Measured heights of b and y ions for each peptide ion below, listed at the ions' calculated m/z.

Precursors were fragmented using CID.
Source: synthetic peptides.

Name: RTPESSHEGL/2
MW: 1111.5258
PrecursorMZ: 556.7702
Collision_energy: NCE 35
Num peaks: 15
258.156 2 b2+
318.166 2 y3+
398.191 29 b7++
455.225 5 y4+
462.712 100 b8++
478.720 3 y9++
484.251 8 b4+
491.223 52 b9++
542.257 3 y5+
571.283 4 b5+
629.289 5 y6+
658.315 12 b6+
795.374 28 b7+
855.384 4 y8+
956.432 2 y9+

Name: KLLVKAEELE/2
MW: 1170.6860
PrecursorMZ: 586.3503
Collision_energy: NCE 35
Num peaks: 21
242.186 10 b2+
261.145 14 y2+
327.239 4 b6++
355.270 15 b3+
390.187 3 y3+
391.760 3 b7++
409.219 4 y7++
454.339 70 b4+
456.282 10 b8++
465.761 3 y8++
512.824 89 b9++
519.230 17 y4+
522.303 8 y9++
653.471 11 b6+
718.362 43 y6+
782.513 16 b7+
817.430 38 y7+
911.556 31 b8+
930.514 100 y8+
1024.640 23 b9+
1043.598 77 y9+

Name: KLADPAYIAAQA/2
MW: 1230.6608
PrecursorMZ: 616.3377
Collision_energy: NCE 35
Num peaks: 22
218.114 5 y2+
242.186 2 b2+
289.151 5 y3+
313.223 2 b3+
360.188 11 y4+
428.250 13 b4+
436.747 3 b8++
472.266 18 b9++
473.272 13 y5+
507.785 53 b10++
525.303 1 b5+
571.814 100 b11++
596.340 5 b6+
636.335 3 y6+
759.404 20 b7+
804.425 11 y8+
872.488 40 b8+
919.452 3 y9+
943.525 23 b9+
990.489 9 y10+
1014.562 25 b10+
1103.573 6 y11+

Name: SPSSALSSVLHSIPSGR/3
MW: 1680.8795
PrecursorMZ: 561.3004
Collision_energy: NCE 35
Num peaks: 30
185.092 9 b2+
208.616 3 y4++
272.124 2 b3+
359.156 4 b4+
377.204 12 y7++
416.225 50 y4+
430.193 11 b5+
433.746 3 y8++
483.280 4 y9++
526.796 20 y10++
529.309 7 y5+
533.780 10 b11++
543.277 30 b6+
570.312 32 y11++
577.296 7 b12++
616.341 19 y6+
626.854 74 y12++
630.309 2 b7+
633.838 24 b13++
662.373 46 y13++
705.889 48 y14++
717.341 1 b8+
749.405 100 y15++
753.400 8 y7+
754.391 6 b16++
797.931 4 y16++
816.410 2 b9+
866.484 2 y8+
929.494 2 b10+
1153.585 1 b12+

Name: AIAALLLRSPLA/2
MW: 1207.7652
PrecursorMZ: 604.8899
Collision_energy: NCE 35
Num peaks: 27
185.128 2 b2+
203.139 3 y2+
256.166 4 b3+
300.192 29 y3+
327.203 11 b4+
328.708 2 y6++
387.224 58 y4+
411.782 6 b8++
440.287 24 b5+
441.792 5 y8++
455.298 3 b9++
477.311 1 y9++
503.824 28 b10++
512.829 6 y10++
543.325 65 y5+
553.371 54 b6+
560.366 85 b11++
569.371 5 y11++
656.409 53 y6+
666.455 44 b7+
769.493 34 y7+
822.556 100 b8+
882.577 11 y8+
909.588 63 b9+
953.614 4 y9+
1006.641 3 b10+
1024.651 5 y10+

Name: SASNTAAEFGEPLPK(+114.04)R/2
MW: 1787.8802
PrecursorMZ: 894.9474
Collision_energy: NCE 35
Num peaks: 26
417.257 2 y2+
461.199 2 b5+
514.310 64 y3+
532.236 2 b6+
603.273 2 b7+
627.394 3 y4+
715.375 13 y12++
724.446 100 y5+
732.316 5 b8+
772.397 3 y13++
807.892 3 b15++
815.913 11 y14++
851.431 1 y15++
853.489 12 y6+
879.384 5 b9+
910.510 47 y7+
936.406 2 b10+
1057.579 41 y8+
1065.448 16 b11+
1162.501 1 b12+
1186.621 22 y9+
1257.659 30 y10+
1275.585 15 b13+
1328.696 9 y11+
1429.743 2 y12+
1614.776 5 b15+

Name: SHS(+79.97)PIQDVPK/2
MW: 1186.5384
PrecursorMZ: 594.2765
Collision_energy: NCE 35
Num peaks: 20
225.098 7 b2+
244.166 70 y2+
293.663 34 y5++
343.234 67 y3+
350.205 2 y6++
392.097 25 b3+
423.163 3 b7++
458.261 14 y4+
472.697 4 b8++
489.149 3 b4+
521.224 9 b9++
550.760 6 y9++
586.320 37 y5+
602.233 3 b5+
699.404 4 y6+
730.292 9 b6+
796.456 100 y7+
845.319 34 b7+
944.387 50 b8+
1041.440 1 b9+

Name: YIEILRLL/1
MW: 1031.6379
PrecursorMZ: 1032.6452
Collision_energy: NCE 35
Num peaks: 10
401.287 3 y3+
406.197 17 b3+
514.371 6 y4+
519.281 19 b4+
627.455 55 y5+
632.365 10 b5+
756.498 6 y6+
788.466 100 b6+
869.582 3 y7+
901.551 35 b7+

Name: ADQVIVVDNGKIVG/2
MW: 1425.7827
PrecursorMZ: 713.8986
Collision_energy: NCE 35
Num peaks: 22
288.192 1 y3+
315.130 2 b3+
414.198 4 b4+
416.287 1 y4+
473.308 1 y5+
527.282 8 b5+
570.306 7 b11++
587.351 2 y6+
620.867 3 y12++
626.351 61 b6+
676.383 100 b13++
678.380 5 y13++
702.378 8 y7+
725.419 7 b7+
801.446 7 y8+
840.446 3 b8+
900.515 9 y9+
954.489 2 b9+
1011.511 1 b10+
1013.599 5 y10+
1139.605 22 b11+
1252.690 45 b12+

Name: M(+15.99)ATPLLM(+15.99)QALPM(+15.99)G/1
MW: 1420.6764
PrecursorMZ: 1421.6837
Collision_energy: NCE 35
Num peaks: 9
779.343 4 y7+
790.384 2 b7+
892.427 4 y8+
918.442 3 b8+
989.479 12 b9+
1102.563 100 y10+
1199.616 1 b11+
1203.611 4 y11+
1346.652 5 b12+

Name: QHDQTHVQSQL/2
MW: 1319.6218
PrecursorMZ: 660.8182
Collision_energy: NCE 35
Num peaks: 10
347.193 44 y3+
475.251 33 y4+
531.242 33 b9++
574.320 22 y5+
595.271 100 b10++
711.378 22 y6+
846.385 22 b7+
940.485 11 y8+
974.444 11 b8+
1055.512 22 y9+

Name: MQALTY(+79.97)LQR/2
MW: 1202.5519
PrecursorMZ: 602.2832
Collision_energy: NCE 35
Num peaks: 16
175.119 2 y1+
260.106 36 b2+
303.178 6 y2+
331.143 40 b3+
416.262 16 y3+
444.228 16 b4+
472.734 2 y7++
536.763 9 y8++
545.275 8 b5+
659.291 26 y4+
760.339 64 y5+
788.305 3 b6+
873.423 49 y6+
901.389 5 b7+
944.460 100 y7+
1029.448 8 b8+